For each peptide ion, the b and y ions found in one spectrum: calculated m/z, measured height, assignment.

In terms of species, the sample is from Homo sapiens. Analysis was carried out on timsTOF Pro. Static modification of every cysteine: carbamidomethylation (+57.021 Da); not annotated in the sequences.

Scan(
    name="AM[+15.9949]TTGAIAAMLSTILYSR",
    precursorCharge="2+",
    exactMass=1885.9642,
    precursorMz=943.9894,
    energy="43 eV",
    ions=[
    (320.127,586,"b3"),
    (421.175,325,"b4"),
    (425.214,592,"y3"),
    (538.298,701,"y4"),
    (549.234,465,"b6"),
    (651.382,586,"y5"),
    (662.318,618,"b7"),
    (733.355,325,"b8"),
    (752.430,325,"y6"),
    (804.392,542,"b9"),
    (839.462,1000,"y7"),
    (935.432,535,"b10"),
    (952.546,542,"y8"),
    (1048.517,172,"b11"),
    (1083.587,401,"y9"),
    (1154.624,854,"y10"),
    (1225.661,471,"y11"),
    (1236.596,637,"b13"),
    (1338.745,223,"y12")
]
)

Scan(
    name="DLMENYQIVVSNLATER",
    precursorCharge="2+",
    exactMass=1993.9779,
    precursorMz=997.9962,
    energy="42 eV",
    ions=[
    (304.162,754,"y2"),
    (360.159,357,"b3"),
    (476.246,536,"y4"),
    (489.201,676,"b4"),
    (589.330,475,"y5"),
    (603.244,458,"b5"),
    (703.373,570,"y6"),
    (766.308,598,"b6"),
    (790.405,1000,"y7"),
    (889.474,357,"y8"),
    (894.366,296,"b7"),
    (988.542,363,"y9"),
    (1007.450,464,"b8"),
    (1101.626,408,"y10"),
    (1229.685,346,"y11"),
    (1392.748,229,"y12"),
    (1635.834,145,"y14")
]
)

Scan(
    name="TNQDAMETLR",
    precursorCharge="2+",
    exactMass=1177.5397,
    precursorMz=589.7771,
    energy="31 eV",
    ions=[
    (216.098,694,"b2"),
    (389.251,663,"y3"),
    (518.293,575,"y4"),
    (649.334,488,"y5"),
    (720.371,1000,"y6"),
    (835.398,688,"y7"),
    (963.456,256,"y8")
]
)

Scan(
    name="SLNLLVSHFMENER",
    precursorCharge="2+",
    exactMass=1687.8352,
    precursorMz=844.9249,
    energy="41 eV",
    ions=[
    (315.166,392,"b3"),
    (428.250,304,"b4"),
    (541.334,296,"b5"),
    (547.247,225,"y4"),
    (640.403,246,"b6"),
    (678.288,262,"y5"),
    (727.435,142,"b7"),
    (825.356,262,"y6"),
    (864.494,417,"b8"),
    (962.415,350,"y7"),
    (1011.562,221,"b9"),
    (1049.447,1000,"y8"),
    (1148.515,329,"y9"),
    (1261.599,175,"y10"),
    (1271.645,342,"b11"),
    (1374.683,292,"y11"),
    (1488.726,396,"y12")
]
)

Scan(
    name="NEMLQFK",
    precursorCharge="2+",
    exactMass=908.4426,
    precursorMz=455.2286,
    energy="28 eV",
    ions=[
    (294.181,146,"y2"),
    (375.133,341,"b3"),
    (422.240,456,"y3"),
    (535.324,487,"y4"),
    (666.364,1000,"y5"),
    (763.344,221,"b6"),
    (795.407,261,"y6")
]
)

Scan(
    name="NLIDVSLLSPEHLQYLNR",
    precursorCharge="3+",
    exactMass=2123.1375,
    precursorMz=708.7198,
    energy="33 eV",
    ions=[
    (228.134,413,"b2"),
    (289.162,126,"y2"),
    (341.218,502,"b3"),
    (402.246,108,"y3"),
    (456.245,341,"b4"),
    (472.259,140,"y7^2"),
    (536.780,35,"y8^2"),
    (555.314,210,"b5"),
    (565.309,197,"y4"),
    (585.307,604,"y9^2"),
    (628.823,711,"y10^2"),
    (642.346,101,"b6"),
    (685.365,284,"y11^2"),
    (693.368,178,"y5"),
    (741.907,178,"y12^2"),
    (755.430,150,"b7"),
    (785.423,1000,"y13^2"),
    (806.452,203,"y6"),
    (834.957,207,"y14^2"),
    (868.514,84,"b8"),
    (892.471,706,"y15^2"),
    (943.511,368,"y7"),
    (949.013,428,"y16^2"),
    (955.546,123,"b9"),
    (1005.555,77,"y17^2"),
    (1072.553,101,"y8"),
    (1169.606,281,"y9"),
    (1256.638,318,"y10"),
    (1369.722,108,"y11"),
    (1482.806,20,"y12")
]
)

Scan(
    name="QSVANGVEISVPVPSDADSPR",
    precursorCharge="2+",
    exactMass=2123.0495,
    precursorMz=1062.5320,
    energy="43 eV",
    ions=[
    (272.172,1000,"y2"),
    (656.336,422,"b7"),
    (785.379,733,"b8"),
    (844.380,535,"y8"),
    (898.463,793,"b9"),
    (943.448,586,"y9"),
    (1040.501,569,"y10"),
    (1084.563,207,"b11"),
    (1226.601,526,"y12"),
    (1339.685,405,"y13")
]
)

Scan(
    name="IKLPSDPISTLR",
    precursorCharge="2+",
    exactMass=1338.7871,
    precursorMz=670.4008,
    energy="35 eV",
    ions=[
    (242.186,97,"b2"),
    (288.203,67,"y2"),
    (355.270,465,"b3"),
    (452.323,79,"b4"),
    (476.283,122,"y4"),
    (539.355,82,"b5"),
    (589.367,65,"y5"),
    (654.382,185,"b6"),
    (686.420,810,"y6"),
    (751.435,80,"b7"),
    (801.446,94,"y7"),
    (888.479,157,"y8"),
    (985.531,1000,"y9"),
    (1052.599,40,"b10"),
    (1098.615,357,"y10"),
    (1226.710,51,"y11")
]
)

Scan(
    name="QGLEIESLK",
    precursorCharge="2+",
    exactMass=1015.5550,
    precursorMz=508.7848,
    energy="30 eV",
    ions=[
    (260.197,1000,"y2"),
    (347.229,504,"y3"),
    (476.271,638,"y4"),
    (541.298,590,"b5"),
    (589.356,795,"y5"),
    (718.398,953,"y6"),
    (831.482,354,"y7"),
    (888.504,677,"y8")
]
)

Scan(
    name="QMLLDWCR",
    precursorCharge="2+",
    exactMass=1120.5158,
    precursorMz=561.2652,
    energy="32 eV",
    ions=[
    (335.150,527,"y2"),
    (521.229,486,"y3"),
    (636.256,1000,"y4"),
    (749.340,295,"y5"),
    (862.424,199,"y6"),
    (947.411,183,"b7"),
    (993.464,266,"y7")
]
)